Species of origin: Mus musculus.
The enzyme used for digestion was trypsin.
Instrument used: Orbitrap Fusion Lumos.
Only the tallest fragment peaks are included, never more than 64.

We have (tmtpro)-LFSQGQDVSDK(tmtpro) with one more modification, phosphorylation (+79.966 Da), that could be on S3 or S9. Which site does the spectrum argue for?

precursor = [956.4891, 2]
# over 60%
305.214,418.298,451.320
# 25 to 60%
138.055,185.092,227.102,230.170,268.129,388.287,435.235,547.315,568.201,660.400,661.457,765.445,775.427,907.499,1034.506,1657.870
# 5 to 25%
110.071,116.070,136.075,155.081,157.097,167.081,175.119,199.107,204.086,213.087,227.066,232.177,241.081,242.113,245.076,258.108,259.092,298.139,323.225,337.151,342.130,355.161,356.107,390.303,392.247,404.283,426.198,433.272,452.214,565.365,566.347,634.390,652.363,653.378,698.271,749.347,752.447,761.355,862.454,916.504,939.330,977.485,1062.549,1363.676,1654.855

The modification is placed on S3, which gives (tmtpro)-LFS(ph)QGQDVSDK(tmtpro). Take y3 at 653.378 and y4 at 752.447: this evidence fits S3 and not S9.

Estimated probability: 99%
Matched peaks: 451.320 is y1 | 566.347 is y2 | 653.378 is y3 | 752.447 is y4 | 418.298 is b1 | 565.365 is b2 | 634.390 is b3-H3PO4 | 1062.549 is b7-H3PO4 | 1363.676 is b10-H3PO4 | 390.303 is a1 | 907.499 is p-H3PO4^2+ | 305.214 is whole tag